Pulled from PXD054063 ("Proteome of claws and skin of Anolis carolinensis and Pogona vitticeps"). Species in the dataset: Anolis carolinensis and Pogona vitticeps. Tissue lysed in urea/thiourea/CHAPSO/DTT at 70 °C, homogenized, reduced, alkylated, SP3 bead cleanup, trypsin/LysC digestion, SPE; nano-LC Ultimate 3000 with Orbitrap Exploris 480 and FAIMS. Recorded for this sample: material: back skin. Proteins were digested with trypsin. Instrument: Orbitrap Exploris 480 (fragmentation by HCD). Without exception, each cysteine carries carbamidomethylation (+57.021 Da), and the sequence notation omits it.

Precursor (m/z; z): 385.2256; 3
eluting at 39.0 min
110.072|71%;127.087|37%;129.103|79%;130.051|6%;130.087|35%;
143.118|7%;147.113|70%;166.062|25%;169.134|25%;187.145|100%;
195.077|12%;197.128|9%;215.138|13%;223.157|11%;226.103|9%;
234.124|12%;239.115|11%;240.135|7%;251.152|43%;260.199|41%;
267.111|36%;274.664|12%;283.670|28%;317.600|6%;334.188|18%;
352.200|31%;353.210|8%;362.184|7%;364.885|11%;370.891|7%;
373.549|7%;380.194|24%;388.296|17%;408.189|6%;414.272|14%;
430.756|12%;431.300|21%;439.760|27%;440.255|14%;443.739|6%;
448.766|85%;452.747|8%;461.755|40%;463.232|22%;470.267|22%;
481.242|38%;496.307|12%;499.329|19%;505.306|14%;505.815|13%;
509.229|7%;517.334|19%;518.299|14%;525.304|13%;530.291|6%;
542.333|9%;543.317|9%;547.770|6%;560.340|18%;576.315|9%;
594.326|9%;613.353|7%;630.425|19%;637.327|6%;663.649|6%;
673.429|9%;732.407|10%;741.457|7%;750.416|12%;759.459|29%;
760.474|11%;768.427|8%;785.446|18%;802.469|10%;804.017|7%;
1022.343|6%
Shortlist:
#1 TIHELEK[+43.0058]LK [90%]
Monoisotopic mass: 1152.6503 Da
Mass error: +4.1 ppm
Intensity explained: 58%
Neutral mass: 1152.655 Da
Order not fixed by the main ion series: T1-I2
Peak labels: imm. H at 110.072 | y1-18 at 129.103 | y1-17 at 130.087 | y1 at 147.113 | a2 at 187.145 | b2-18 at 197.128 | b2 at 215.138 | IH-28 internal at 223.157 | HE-28 internal at 239.115 | IH internal at 251.152 | y2 at 260.199 | HE internal at 267.111 | b3-18 at 334.188 | b3 at 352.200 | b6^2 at 362.184 | IHE internal at 380.194 | y3-17 at 414.272 | y3 at 431.300 | y7-17^2 at 461.755 | b4-18 at 463.232 | y7^2 at 470.267 | b4 at 481.242 | y8-17^2 at 518.299 | y4-18 at 542.333 | y4-17 at 543.317 | y4 at 560.340 | b5-18 at 576.315 | b5 at 594.326 | y5 at 673.429 | y6-17 at 785.446 | y6 at 802.469